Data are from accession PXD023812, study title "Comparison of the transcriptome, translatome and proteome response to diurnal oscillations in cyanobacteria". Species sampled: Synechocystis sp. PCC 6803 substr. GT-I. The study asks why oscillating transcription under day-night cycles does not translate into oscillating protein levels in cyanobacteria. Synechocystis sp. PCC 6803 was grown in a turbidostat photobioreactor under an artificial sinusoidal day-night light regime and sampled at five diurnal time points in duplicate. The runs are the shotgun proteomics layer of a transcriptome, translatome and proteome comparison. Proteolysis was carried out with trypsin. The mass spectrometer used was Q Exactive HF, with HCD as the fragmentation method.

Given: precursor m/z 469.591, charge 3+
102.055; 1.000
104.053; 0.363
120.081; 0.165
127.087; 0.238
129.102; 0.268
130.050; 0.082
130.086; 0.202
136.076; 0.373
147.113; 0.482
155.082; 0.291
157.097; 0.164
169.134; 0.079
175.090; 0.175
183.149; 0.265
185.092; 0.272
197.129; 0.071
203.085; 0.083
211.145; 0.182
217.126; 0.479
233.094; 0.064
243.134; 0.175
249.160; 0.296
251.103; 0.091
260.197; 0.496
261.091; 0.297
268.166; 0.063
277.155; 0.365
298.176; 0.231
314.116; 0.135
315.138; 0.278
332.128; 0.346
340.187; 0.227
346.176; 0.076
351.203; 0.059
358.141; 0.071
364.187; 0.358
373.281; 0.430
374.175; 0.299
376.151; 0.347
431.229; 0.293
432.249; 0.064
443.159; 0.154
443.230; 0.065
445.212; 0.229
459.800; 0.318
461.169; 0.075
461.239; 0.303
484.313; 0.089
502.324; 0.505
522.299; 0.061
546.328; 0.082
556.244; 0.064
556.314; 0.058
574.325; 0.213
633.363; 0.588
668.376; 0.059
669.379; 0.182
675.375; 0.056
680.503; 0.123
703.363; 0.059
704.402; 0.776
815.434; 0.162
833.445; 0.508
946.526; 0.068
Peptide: LYSPLEAMELLK (confident)
Chemical formula: C65H107N13O19S
Calculated mass: 1405.7527 Da
Explained intensity: 77%
Cleavages seen: 10 of 11
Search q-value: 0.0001
Taxon: Synechocystis sp.
Order taken from the database: L1-Y2
Peak identities:
102.06,imm. E
104.05,imm. M
129.10,y1-18
130.09,y1-17
136.08,imm. Y
147.11,y1
157.10,internal SP-28
175.09,internal AM-28
183.15,internal PL-28
185.09,internal SP
203.09,internal AM
211.15,internal PL
233.09,internal ME-28
243.13,internal LE
249.16,a2
251.10,internal YS
260.20,y2
261.09,internal ME
277.16,b2
298.18,internal SPL
314.12,internal EAM-18
332.13,internal EAM
340.19,internal PLE
346.18,b3-18
364.19,b3
373.28,y3
374.18,internal MEL
443.23,b4-18
445.21,internal LEAM
461.17,internal EAME
461.24,b4
484.31,y4-18
502.32,y4
522.30,y9^2
546.33,a5
556.31,b5-18
574.33,b5
633.36,y5
675.38,a6
703.36,b6
704.40,y6
815.43,y7-18
833.45,y7
946.53,y8